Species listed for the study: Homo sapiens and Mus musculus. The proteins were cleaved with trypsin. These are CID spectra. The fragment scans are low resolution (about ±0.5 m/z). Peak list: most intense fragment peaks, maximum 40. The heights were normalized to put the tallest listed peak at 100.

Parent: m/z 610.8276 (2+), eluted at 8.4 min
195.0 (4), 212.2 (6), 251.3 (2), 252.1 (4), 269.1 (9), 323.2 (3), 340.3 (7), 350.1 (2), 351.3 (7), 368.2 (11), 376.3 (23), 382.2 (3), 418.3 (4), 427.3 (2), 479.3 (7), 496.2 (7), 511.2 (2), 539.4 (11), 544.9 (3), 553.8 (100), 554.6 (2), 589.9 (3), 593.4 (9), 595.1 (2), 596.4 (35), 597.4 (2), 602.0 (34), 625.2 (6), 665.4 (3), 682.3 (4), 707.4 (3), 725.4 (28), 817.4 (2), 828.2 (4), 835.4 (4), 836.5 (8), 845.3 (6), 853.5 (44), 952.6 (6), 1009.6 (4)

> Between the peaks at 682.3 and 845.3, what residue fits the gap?
The match is tyrosine (Y): gap 163.0, residue mass 163.1.

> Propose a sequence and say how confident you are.
NPGVQEGYK(+229.16)
Match probability: 99%

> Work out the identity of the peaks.
376.3 (y1+) | 539.4 (y2+) | 596.4 (y3+) | 725.4 (y4+) | 853.5 (y5+) | 427.3 (y5++) | 952.6 (y6+) | 1009.6 (y7+) | 553.8 (y8++) | 212.2 (b2+) | 269.1 (b3+) | 368.2 (b4+) | 496.2 (b5+) | 625.2 (b6+) | 682.3 (b7+) | 845.3 (b8+) | 707.4 (y4-H2O+) | 835.4 (y5-H2O+) | 836.5 (y5-NH3+) | 195.0 (b2-NH3+) | 252.1 (b3-NH3+) | 350.1 (b4-H2O+) | 351.3 (b4-NH3+) | 479.3 (b5-NH3+) | 665.4 (b7-NH3+) | 340.3 (a4+) | 817.4 (a8+) | 602.0 (p-H2O++)

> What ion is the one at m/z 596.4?
m/z 596.4 corresponds to y3+, i.e. the last 3 residues (GYK), charge 1+.

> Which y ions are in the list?
y1, y2, y3, y4, y5, y6, y7 and y8.